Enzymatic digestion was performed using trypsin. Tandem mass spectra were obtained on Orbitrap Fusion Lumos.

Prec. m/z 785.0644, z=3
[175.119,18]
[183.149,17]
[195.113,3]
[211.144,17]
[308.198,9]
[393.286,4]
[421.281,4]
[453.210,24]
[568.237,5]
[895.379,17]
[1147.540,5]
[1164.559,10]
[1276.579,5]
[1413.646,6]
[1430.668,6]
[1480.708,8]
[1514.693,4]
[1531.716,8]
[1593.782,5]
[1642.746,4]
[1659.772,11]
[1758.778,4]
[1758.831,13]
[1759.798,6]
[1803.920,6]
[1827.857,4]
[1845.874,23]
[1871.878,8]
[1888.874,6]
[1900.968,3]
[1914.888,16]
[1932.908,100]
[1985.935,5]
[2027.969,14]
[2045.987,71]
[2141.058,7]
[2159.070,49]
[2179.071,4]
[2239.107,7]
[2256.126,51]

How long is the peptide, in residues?
20 amino acid residues.

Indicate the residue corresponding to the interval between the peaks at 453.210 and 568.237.
The step is 115.027; aspartate (D) has residue mass 115.027 and matches it.

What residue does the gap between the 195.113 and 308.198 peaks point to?
The peaks are 113.085 apart, matching leucine or isoleucine (L/I) with residue mass 113.084.

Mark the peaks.
1932.908	y16
2045.987	y17
2256.126	y19
2159.070	y18
453.210	y3
1845.874	y15
175.119	y1
895.379	y7
183.149	internal PL-CO
211.144	internal PL
1914.888	y16-H2O
2027.969	y17-H2O
1758.831	y14
1659.772	y13
1164.559	y9
308.198	b3
1531.716	y12
2239.107	y19-NH3
2141.058	y18-H2O
1430.668	y11
1413.646	y11-NH3
1147.540	y9-NH3
568.237	y4
1276.579	y10-NH3
1642.746	y13-NH3
1514.693	y12-NH3
2179.071	b19
421.281	b4
393.286	a4
1827.857	y15-H2O
1900.968	b17
195.113	b2

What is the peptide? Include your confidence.
- PPLISSVQTHELRPTEDYDR (almost certain, 99%)

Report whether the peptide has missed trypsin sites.
No.

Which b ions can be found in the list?
b2, b3, b4, b17 and b19.

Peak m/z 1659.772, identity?
For m/z 1659.772, the assignment is y13: the last 13 residues (QTHELRPTEDYDR), charge 1+.